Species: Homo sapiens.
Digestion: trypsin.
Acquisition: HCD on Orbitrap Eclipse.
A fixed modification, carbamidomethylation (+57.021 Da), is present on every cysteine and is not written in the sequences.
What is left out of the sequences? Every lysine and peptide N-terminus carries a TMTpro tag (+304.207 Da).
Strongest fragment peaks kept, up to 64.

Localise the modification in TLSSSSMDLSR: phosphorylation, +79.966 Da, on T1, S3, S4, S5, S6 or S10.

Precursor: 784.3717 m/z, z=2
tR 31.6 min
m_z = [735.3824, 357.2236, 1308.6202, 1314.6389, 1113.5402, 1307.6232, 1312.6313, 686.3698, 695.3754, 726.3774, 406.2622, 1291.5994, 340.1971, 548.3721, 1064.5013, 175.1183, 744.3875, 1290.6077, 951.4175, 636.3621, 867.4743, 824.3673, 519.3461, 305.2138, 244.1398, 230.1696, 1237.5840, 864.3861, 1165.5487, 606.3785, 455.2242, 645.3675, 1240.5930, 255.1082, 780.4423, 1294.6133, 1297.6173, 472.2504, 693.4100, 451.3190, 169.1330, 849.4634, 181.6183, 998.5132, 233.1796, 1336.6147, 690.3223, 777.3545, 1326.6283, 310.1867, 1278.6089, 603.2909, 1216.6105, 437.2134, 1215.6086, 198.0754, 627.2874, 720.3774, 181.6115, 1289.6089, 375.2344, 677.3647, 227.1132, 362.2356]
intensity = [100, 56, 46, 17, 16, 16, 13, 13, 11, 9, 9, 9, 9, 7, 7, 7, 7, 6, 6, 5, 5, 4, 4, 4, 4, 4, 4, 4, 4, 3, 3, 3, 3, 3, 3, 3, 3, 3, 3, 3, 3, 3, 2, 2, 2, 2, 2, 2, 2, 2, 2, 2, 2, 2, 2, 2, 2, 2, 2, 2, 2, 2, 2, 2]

The modified site is S10, giving TLSSSSMDLS[Phospho]R. On the basis of b6+ at 867.4743, b7+ at 998.5132 and b8+ at 1113.5402, the site that fits is S10, not S6. Ion(s) b5+ at 780.4423, b6+ at 867.4743 and b8+ at 1113.5402: match for S10, no match for S5. It is S10, and not S4, that fits b5+ at 780.4423, b6+ at 867.4743 and b8+ at 1113.5402.

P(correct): 0.99
Peak annotations: 175.1183 = y1+, 406.2622 = b1+, 519.3461 = b2+, 606.3785 = b3+, 693.4100 = b4+, 780.4423 = b5+, 867.4743 = b6+, 998.5132 = b7+, 1113.5402 = b8+, 244.1398 = y2-H3PO4+, 357.2236 = y3-H3PO4+, 472.2504 = y4-H3PO4+, 603.2909 = y5-H3PO4+, 690.3223 = y6-H3PO4+, 777.3545 = y7-H3PO4+, 864.3861 = y8-H3PO4+, 951.4175 = y9-H3PO4+, 1064.5013 = y10-H3PO4+, 849.4634 = b6-H2O+, 735.3824 = p-H3PO4++, 305.2138 = intact tag